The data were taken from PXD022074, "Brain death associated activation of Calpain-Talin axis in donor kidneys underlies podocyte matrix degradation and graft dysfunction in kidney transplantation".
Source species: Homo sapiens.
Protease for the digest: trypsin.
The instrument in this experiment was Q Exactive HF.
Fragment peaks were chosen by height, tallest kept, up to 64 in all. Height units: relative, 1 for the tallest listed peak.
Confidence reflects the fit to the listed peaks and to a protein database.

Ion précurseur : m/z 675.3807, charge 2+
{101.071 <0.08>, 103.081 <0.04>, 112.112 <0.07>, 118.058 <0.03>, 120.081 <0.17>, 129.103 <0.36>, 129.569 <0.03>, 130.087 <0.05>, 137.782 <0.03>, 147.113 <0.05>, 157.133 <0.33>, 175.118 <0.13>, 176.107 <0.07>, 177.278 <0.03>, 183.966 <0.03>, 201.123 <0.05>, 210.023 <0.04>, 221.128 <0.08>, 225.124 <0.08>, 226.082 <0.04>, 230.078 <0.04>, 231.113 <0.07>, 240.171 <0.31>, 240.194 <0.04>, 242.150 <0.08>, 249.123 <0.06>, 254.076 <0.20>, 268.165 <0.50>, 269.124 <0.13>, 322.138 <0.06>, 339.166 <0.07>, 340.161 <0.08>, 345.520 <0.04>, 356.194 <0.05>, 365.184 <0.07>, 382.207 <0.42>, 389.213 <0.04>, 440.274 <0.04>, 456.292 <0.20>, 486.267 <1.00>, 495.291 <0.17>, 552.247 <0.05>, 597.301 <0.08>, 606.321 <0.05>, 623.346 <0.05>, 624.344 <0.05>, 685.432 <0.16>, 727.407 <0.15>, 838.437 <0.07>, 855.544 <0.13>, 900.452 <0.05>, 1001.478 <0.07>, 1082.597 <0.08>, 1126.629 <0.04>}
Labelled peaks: 486.267 [y5]; 268.165 [b2]; 382.207 [b3]; 129.103 [y1-H2O]; 240.171 [a2]; 495.291 [b4]; 727.407 [y7]; 269.124 [int(PGN)]; 1082.597 [y10]; 597.301 [y6-NH3]; 340.161 [int(PGNA)]; 242.150 [int(LQ)]; 101.071 [imm(Q)]; 112.112 [a1]; 838.437 [y8-NH3]; 365.184 [b3-NH3]; 130.087 [y1-NH3]; 356.194 [int(QNL)]; 147.113 [y1]; 606.321 [b5-NH3]; 201.123 [y2-NH3]; 623.346 [b5]; 389.213 [y4]
Ranked matches:
1) [+26.0157]-LQNLQLQPGNAK	good
Mods: an acetaldehyde adduct on the N-terminus; Calculated mass: 1348.7463 Da; Precursor error: +0.4 ppm; Bond coverage: 7 of 11; Protein: Sterol carrier protein 2 (SCP2, P22307); Species: Homo sapiens; Order not fixed by the main ion series: L1-Q2, L6-Q7, G9-A11